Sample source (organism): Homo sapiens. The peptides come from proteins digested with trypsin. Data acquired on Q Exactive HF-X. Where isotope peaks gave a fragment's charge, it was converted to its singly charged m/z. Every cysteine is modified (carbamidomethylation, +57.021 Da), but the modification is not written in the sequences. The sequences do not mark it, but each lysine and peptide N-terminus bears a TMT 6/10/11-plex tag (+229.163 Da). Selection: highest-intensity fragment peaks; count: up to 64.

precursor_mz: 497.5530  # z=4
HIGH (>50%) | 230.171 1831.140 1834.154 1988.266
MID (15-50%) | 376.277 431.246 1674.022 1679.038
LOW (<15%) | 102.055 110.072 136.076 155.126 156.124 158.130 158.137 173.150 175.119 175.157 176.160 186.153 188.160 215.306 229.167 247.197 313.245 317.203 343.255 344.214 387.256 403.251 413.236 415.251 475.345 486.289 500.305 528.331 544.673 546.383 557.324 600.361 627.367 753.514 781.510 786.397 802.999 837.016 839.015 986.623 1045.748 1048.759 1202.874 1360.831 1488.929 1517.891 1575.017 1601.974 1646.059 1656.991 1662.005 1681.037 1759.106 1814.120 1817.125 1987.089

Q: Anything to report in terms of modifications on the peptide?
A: None to report.

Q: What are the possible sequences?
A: NSPVNTKNQAVK
Estimated probability: 99%

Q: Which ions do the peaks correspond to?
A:
230.171 cleaved tag
431.246 b2
376.277 y1
475.345 y2
344.214 b1
500.305 a3
546.383 y3
413.236 b2-H2O
403.251 a2
627.367 b4
1360.831 y8
600.361 b7²⁺